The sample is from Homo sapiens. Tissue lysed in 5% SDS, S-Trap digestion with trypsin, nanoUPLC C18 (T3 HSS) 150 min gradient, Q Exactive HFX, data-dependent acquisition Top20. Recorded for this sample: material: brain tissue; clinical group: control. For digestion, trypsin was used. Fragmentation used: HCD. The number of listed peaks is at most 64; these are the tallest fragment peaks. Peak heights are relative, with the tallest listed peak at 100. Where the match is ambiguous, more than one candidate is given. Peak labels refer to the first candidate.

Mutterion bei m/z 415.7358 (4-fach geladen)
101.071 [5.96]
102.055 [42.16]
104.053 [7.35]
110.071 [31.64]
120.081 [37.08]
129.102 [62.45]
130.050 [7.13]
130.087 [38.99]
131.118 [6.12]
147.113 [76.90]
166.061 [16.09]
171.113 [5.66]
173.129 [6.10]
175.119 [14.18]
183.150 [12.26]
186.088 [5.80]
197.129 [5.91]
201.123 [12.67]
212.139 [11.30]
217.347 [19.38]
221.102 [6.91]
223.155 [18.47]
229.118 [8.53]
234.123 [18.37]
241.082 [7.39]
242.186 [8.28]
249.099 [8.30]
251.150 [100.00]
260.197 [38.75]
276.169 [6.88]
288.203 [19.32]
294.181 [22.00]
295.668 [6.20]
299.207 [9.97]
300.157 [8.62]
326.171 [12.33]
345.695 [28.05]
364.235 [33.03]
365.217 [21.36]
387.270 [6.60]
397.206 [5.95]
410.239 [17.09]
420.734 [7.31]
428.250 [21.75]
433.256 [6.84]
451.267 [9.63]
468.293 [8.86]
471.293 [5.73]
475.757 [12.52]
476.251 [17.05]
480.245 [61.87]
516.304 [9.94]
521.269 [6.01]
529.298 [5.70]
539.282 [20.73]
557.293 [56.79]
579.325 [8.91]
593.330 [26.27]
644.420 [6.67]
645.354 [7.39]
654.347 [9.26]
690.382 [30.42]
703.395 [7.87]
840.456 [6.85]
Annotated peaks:
m/z 251.150: b2
m/z 147.113: y1
m/z 129.102: y1-H2O
m/z 102.055: imm. E
m/z 130.087: y1-NH3
m/z 260.197: y2
m/z 364.235: b3
m/z 110.071: imm. H
m/z 428.250: int(NSIL)
m/z 223.155: a2
m/z 476.251: y8-NH3++
m/z 475.757: y8-H2O++
m/z 451.267: b4
m/z 579.325: b5
m/z 242.186: y2-H2O
m/z 703.395: y6
m/z 420.734: y7++
m/z 840.456: y7
m/z 433.256: b4-H2O
m/z 101.071: imm. Q
Rank 1: LHISQLQHENSILK - 0.99
Chemical formula: C73H122N22O22
Explained intensity: 47%
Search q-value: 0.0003
From protein: Dynactin subunit 1 (DCTN1, Q14203)
Protein positions: 1102-1115
Protein's organism: Homo sapiens
Residues the ladder does not order: L1-H2, L6-Q7, E9-I12